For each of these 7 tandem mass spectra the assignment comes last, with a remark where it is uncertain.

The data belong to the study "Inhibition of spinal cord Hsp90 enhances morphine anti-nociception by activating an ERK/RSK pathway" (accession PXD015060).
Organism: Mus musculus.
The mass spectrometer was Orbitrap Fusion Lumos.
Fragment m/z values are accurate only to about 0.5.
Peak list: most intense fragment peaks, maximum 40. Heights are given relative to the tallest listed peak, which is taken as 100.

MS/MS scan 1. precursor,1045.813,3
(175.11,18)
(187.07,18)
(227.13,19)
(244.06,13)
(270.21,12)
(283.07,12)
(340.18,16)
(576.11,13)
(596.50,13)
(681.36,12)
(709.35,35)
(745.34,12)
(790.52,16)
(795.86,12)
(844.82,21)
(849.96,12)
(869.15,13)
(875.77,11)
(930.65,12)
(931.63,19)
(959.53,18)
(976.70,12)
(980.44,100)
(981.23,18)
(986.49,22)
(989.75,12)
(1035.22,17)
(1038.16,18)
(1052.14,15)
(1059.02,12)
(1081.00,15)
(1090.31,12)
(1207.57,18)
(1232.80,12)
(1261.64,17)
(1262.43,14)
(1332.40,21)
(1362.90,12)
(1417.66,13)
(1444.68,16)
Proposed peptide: no confident match

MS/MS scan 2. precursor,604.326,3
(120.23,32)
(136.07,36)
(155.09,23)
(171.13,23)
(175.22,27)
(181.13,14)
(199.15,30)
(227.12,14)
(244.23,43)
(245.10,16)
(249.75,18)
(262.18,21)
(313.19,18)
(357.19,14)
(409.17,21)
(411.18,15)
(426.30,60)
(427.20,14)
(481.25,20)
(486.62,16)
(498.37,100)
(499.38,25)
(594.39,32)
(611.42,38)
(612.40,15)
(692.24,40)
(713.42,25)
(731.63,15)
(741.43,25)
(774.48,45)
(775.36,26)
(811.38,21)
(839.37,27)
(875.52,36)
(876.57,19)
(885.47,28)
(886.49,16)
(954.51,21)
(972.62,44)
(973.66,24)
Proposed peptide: SRS(ph)LPAFPTYLPLIR - 90%; alternatively S(ph)RSLPAFPTYLPLIR - 10%
Positional isomers that this scan does not fully resolve.
Modifications: phosphorylation on S3 | Molecular formula: C82H132N21O23P | Theoretical neutral mass: 1809.9543 Da | Matched intensity: 78% | Residues whose order the peaks leave open: S1-R2, L4-A6, P12-I14
Ion assignments for the leading candidate: y1+ (175.22), y4+ (498.37), y4++ (249.75), y5+ (611.42), y6+ (774.48), y7+ (875.52), y8+ (972.62), y8++ (486.62), b2+ (244.23), b3+ (411.18), b6+ (692.24), b7+ (839.37), y4-NH3+ (481.25), b2-NH3+ (227.12), b3-H3PO4+ (313.19), b4-H3PO4+ (426.30), b5-H3PO4++ (262.18), b7-H3PO4+ (741.43), b13-H3PO4++ (713.42), b6-H3PO4+ or y5-NH3+ (594.39), imm. F (120.23), imm. Y (136.07), b4-H3PO4+ 13C (427.20), y4+ 13C (499.38), y5+ 13C (612.40), y6+ 13C (775.36), y7+ 13C (876.57), y8+ 13C (973.66)

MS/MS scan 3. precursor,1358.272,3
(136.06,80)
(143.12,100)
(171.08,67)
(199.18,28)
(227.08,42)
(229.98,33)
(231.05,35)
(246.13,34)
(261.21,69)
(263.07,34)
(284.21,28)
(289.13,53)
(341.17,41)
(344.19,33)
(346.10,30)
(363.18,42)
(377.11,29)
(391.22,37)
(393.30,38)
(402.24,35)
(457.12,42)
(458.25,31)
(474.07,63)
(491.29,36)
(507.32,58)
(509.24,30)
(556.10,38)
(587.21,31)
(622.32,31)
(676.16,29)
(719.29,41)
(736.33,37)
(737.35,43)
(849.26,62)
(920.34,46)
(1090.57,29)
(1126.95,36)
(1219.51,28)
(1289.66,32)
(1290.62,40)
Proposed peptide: not identified

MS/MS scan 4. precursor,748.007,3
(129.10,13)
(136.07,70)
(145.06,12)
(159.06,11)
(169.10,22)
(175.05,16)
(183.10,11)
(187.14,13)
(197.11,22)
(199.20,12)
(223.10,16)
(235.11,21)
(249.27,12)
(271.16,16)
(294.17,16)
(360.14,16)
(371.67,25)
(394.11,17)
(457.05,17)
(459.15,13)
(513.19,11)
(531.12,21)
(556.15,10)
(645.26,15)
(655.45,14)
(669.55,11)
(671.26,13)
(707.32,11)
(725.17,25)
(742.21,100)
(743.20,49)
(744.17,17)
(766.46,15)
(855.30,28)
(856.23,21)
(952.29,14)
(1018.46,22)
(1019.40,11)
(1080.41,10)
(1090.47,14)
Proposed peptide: none found

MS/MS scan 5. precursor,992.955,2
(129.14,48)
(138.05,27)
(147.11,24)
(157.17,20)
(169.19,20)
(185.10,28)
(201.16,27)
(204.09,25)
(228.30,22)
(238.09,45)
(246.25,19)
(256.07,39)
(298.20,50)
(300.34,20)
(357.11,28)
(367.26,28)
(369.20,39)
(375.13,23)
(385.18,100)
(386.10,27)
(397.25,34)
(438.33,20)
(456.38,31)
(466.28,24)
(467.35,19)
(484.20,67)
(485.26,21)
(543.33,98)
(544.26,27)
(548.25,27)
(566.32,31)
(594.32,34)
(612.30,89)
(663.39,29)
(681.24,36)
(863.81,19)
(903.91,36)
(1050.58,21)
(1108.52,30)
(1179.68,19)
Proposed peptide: SPAEVKS(ph)PAEAKS(ph)PAEVK - 99%
Modifications: phosphorylation on S7 and phosphorylation on S13 | Molecular formula: C79H135N21O34P2 | Theoretical neutral mass: 1983.8956 Da | Matched intensity: 62% | Residues whose order the peaks leave open: S1-P2, S7-S13, P14-A15
Ion assignments: y1+ (147.11), y2+ (246.25), y3+ (375.13), y5+ (543.33), b2+ (185.10), b3+ (256.07), b4+ (385.18), b5+ (484.20), b6+ (612.30), y1-H2O+ (129.14), y11-H3PO4+ (1108.52), b3-H2O+ (238.09), b4-H2O+ (367.26), b5-H2O+ (466.28), b6-H2O+ (594.32), b7-H3PO4+ (681.24), a2+ (157.17), a4+ or y3-H2O+ (357.11), b4+ 13C (386.10), b5+ 13C (485.26), y5+ 13C (544.26)

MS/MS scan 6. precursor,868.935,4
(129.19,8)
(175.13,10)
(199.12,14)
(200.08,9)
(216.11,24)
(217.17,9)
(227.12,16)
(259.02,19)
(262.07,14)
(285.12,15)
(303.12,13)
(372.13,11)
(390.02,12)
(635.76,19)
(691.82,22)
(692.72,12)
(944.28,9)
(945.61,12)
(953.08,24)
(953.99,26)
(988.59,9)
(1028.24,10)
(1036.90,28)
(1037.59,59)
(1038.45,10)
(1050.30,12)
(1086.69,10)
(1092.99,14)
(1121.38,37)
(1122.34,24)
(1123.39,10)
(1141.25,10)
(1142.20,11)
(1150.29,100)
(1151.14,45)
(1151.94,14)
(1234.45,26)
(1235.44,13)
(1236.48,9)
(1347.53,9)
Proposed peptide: unassigned

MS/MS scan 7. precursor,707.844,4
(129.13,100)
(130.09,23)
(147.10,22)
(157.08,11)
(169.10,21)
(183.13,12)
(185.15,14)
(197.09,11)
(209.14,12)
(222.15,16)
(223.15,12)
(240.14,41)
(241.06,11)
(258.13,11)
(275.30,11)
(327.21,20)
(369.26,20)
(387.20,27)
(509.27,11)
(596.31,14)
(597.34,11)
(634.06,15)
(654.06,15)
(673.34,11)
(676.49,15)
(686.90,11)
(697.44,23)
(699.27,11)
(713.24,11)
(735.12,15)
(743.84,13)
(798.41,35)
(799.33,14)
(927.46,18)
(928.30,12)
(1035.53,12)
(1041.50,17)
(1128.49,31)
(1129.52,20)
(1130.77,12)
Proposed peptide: no peptide assigned